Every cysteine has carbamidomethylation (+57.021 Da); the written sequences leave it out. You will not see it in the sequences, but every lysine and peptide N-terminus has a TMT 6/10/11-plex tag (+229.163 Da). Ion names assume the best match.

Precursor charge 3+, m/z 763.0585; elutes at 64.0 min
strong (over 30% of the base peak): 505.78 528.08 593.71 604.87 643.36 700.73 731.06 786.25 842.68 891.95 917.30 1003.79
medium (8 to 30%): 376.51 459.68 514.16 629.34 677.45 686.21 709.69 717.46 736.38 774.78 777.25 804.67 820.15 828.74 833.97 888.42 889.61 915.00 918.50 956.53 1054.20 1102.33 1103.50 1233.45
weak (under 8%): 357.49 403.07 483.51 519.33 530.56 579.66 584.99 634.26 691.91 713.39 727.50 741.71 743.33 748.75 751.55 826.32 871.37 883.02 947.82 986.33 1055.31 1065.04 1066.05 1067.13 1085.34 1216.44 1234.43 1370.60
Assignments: y1 +K at 376.51, y2 +E at 505.78, y4 +IV at 717.46, y5 +G at 774.78, y7 +DN at 1003.79, y10^2+ +HMV at 686.21, y14^2+ at 915.00, b3 +NDA at 530.56, b5 +NC at 804.67, b7^2+ +IH at 528.08, b8^2+ +M at 593.71, b10^2+ +VD at 700.73, b12^2+ +NG at 786.25, b13^2+ +I at 842.68, b14^2+ +V at 891.95, b15^2+ +E at 956.53, b11-H2O^2+ at 748.75, b12-H2O^2+ at 777.25, b15-H2O^2+ at 947.82, b6^2+ or b2 at 459.68
Putative peptide: NDANCIHMVDNGIVEK 99%
Mods: only the fixed ones
Formula: C90[13C]8H161N25[15N]2O31S2
Mass error: +1.5 ppm
Intensity explained: 52%
Bond coverage: 13 of 15
Observed mass: 2286.154 Da

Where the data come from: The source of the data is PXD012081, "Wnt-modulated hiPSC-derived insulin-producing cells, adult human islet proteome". Source organism: Homo sapiens. Experimental condition: run type: fraction series; material: hiPSC-derived pancreatic endocrine cells and adult pancreatic islets (mixed in TMT pool); extract: basic pH reversed-phase peptide fraction. Protease for the digest: trypsin. Precursors were fragmented using CID; instrument: Orbitrap Fusion. Fragment masses are of low resolution, good to about 0.5 m/z.